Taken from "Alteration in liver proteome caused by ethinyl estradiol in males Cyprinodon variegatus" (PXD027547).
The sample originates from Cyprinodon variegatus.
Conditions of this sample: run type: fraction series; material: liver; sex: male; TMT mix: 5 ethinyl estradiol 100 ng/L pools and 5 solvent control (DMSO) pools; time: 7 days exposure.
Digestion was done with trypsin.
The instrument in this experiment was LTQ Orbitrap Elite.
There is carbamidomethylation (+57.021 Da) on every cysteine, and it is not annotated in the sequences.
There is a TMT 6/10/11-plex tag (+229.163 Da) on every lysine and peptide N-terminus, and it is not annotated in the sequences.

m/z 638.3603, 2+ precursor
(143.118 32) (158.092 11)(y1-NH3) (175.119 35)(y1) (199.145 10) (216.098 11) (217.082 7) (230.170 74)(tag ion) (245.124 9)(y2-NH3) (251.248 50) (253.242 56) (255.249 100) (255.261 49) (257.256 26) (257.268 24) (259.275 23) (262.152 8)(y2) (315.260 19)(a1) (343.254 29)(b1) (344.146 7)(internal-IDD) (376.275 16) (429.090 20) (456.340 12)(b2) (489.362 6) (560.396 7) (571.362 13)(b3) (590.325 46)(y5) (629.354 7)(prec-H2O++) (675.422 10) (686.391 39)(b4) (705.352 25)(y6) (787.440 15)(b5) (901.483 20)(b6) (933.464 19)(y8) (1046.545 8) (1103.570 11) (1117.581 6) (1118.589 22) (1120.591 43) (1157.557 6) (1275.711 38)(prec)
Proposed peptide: LIDDTNLSR
Match probability: 0.99
Chemical formula: C51[13C]4H95N14[15N]O19
Calculated monoisotopic mass: 1274.7033 Da
Protein: Keratin 18a, tandem duplicate 1 (A0A3Q2DAG1)
Location: 194-202
Taxon: Cyprinodon variegatus